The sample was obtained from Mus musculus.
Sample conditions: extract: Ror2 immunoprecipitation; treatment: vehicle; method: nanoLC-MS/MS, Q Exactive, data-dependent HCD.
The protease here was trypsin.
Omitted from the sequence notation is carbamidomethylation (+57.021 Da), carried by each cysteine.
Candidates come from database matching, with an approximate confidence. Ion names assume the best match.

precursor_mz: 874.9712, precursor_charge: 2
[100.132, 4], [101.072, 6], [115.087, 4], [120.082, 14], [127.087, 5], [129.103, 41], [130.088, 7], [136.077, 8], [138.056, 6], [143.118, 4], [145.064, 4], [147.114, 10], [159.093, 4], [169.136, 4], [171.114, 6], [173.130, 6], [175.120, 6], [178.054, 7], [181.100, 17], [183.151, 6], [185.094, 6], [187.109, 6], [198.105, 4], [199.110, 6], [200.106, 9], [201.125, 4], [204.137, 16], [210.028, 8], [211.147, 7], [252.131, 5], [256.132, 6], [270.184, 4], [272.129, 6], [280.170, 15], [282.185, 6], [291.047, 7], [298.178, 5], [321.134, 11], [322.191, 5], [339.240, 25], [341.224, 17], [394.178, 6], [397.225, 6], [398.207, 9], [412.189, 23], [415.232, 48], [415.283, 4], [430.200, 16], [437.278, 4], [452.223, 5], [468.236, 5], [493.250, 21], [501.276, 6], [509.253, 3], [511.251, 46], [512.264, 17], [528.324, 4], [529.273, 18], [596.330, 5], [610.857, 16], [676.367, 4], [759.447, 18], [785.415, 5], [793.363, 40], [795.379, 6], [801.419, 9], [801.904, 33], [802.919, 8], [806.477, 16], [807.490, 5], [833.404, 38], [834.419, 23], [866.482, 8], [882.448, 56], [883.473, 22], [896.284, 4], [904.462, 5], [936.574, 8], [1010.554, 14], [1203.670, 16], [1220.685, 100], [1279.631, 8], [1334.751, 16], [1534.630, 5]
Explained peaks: 147.11: y1, 204.14: y2, 415.23: y4, 528.32: y5, 785.42: y7, 882.45: y8, 1010.55: y9, 1220.69: y11, 610.86: y11 2+, 759.45: y14 2+, 145.06: b2, 430.20: b5, 529.27: b6, 801.90: b16 2+, 129.10: y1-H2O, 130.09: y1-NH3, 187.11: y2-NH3, 397.23: y4-H2O, 398.21: y4-NH3, 1203.67: y11-NH3, 412.19: b5-H2O, 511.25: b6-H2O, 280.17: internal-PTV-H2O, 298.18: internal-PTV, 339.24: internal-PIK
Ranking:
1. SGSPTVPIKPPCIPNGK - 0.99
Modifications: only the fixed ones | Elemental formula: C77H129N21O23S | Precursor error: -0.7 ppm | Intensity explained: 52% | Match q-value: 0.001 | Protein match: Calcium/calmodulin-dependent protein kinase type II subunit delta (Camk2d, Q6PHZ2) | Residues: 470-486 | Protein's organism: Mus musculus